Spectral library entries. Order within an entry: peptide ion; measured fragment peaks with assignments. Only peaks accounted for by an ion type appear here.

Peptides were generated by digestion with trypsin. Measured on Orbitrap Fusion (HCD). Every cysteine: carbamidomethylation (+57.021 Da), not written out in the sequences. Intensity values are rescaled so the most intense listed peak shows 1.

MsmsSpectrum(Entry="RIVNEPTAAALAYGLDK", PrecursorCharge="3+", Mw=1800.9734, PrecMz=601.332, data=[(147.113, 0.53, "y1"), (214.119, 0.40, "internal AAA"), (343.162, 0.43, "internal VNE"), (432.243, 0.73, "y4"), (595.310, 0.57, "y5"), (612.347, 1.00, "b5"), (666.347, 0.89, "y6"), (779.430, 0.57, "y7"), (792.436, 0.41, "b7-H2O"), (850.466, 0.57, "y8"), (881.484, 0.36, "b8"), (921.502, 0.46, "y9"), (1023.559, 0.47, "b10")])
P(correct): 99%

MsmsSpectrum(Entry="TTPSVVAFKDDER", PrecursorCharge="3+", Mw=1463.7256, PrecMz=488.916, data=[(175.108, 0.54, "a2"), (175.119, 1.00, "y1"), (185.092, 0.32, "b2-H2O"), (203.103, 0.50, "b2"), (266.150, 0.30, "internal PSV-H2O"), (284.161, 0.33, "internal PSV"), (304.162, 0.71, "y2"), (421.551, 0.34, "y11+++"), (583.296, 0.47, "y10++"), (631.823, 0.52, "y11++"), (809.377, 0.34, "y6"), (880.416, 0.56, "y7"), (979.483, 0.37, "y8")])
P(correct): 99%